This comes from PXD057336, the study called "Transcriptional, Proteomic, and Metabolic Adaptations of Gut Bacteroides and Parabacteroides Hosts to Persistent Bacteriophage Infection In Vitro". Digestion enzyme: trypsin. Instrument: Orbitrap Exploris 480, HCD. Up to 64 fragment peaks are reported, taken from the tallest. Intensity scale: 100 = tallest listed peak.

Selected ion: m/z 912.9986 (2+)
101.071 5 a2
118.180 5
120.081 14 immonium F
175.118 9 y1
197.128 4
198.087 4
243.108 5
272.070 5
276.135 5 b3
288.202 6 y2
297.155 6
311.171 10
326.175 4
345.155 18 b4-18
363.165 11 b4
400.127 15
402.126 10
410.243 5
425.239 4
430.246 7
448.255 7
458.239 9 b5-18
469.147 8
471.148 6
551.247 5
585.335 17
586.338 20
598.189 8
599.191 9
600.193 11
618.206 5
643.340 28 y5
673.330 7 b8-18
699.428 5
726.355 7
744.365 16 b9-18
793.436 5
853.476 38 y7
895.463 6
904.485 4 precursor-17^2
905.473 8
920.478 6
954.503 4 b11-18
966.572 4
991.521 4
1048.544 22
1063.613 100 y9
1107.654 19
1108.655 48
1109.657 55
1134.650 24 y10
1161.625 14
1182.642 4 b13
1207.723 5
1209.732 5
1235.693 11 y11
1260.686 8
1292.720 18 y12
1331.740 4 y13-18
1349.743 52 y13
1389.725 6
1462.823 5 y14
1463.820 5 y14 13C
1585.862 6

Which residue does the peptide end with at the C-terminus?
Residue: arginine (R).

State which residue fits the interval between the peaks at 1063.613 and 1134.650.
Observed difference: 71.037. Matching residue: alanine (A). Residue mass: 71.037.

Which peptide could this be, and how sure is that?
AGFSIGGTAPLPLPEEIR
Probability: 99%
Runners-up: none